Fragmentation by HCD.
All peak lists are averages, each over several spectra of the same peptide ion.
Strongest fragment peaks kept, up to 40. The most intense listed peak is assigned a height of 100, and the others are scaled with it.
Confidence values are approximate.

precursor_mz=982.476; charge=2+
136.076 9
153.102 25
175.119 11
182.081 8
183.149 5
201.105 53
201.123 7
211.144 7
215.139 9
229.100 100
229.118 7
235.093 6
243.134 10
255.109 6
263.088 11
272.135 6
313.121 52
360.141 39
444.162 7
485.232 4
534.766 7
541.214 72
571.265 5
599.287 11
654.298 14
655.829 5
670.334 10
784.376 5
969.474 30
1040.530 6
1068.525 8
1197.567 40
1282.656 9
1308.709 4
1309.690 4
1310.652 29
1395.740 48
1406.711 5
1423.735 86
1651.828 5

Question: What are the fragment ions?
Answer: 182.081 -> y1 | 313.121 -> y2 | 444.162 -> y3 | 541.214 -> y4 | 654.298 -> y5 | 272.135 -> b2 | 571.265 -> b5 | 670.334 -> b6 | 784.376 -> b7 | 485.232 -> b9 2+ | 1068.525 -> b10 | 534.766 -> b10 2+ | 1197.567 -> b11 | 599.287 -> b11 2+ | 1310.652 -> b12 | 655.829 -> b12 2+ | 1423.735 -> b13 | 1651.828 -> b15 | 255.109 -> b2-NH3 | 1406.711 -> b13-NH3 | 1040.530 -> a10 | 1282.656 -> a12 | 1395.740 -> a13 | 183.149 -> int LP-CO | 201.105 -> int PM-CO | 201.123 -> int VE-CO | 211.144 -> int LP | 215.139 -> int EI-CO | 229.100 -> int PM | 229.118 -> int VE | 235.093 -> int MM-CO | 243.134 -> int EI | 263.088 -> int MM | 360.141 -> int PMM | 136.076 -> immonium Y

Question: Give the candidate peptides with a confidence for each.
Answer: DRPMAVNGQVEILPMMY (99%)

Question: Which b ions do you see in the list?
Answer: b2, b5, b6, b7, b9, b10, b11, b12, b13 and b15.

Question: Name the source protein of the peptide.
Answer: Dihydrolipoyllysine-residue succinyltransferase component of 2-oxoglutarate dehydrogenase complex (sucB, P0AFG6), residues 353 to 369.